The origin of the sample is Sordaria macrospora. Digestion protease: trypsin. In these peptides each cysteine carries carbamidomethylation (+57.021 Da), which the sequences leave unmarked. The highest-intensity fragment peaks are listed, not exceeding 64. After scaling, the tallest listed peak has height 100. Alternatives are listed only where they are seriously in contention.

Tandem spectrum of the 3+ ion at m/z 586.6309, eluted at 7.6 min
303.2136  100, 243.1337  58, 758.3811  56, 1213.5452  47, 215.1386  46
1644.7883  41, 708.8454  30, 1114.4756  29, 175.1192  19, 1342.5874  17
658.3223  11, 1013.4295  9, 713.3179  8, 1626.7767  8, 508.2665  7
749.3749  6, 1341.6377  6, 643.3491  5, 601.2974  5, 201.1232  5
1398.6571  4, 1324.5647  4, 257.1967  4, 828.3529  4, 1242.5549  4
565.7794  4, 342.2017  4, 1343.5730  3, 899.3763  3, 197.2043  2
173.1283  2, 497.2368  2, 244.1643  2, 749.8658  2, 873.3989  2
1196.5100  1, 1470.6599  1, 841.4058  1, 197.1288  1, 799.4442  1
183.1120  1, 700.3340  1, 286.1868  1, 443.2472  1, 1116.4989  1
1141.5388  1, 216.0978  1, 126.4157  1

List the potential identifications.
IEVTNADSERPQDKR 0.99

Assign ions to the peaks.
173.1283: internal VT-CO, 175.1192: y(1), 183.1120: internal VT-H2O, 201.1232: internal VT, 215.1386: a(2), 216.0978: internal TN, 243.1337: b(2), 286.1868: y(2)-NH3, 303.2136: y(2), 342.2017: b(3), 443.2472: b(4), 508.2665: y(8)^2, 565.7794: y(9)^2, 601.2974: y(10)^2, 643.3491: y(5), 658.3223: y(11)^2, 700.3340: y(12)-NH3^2, 708.8454: y(12)^2, 749.3749: y(13)-H2O^2, 749.8658: y(13)-NH3^2, 758.3811: y(13)^2, 799.4442: y(6), 1398.6571: y(12)-H2O, 1626.7767: y(14)-H2O, 1644.7883: y(14)

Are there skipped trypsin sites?
1: after K14.

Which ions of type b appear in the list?
b2, b3 and b4.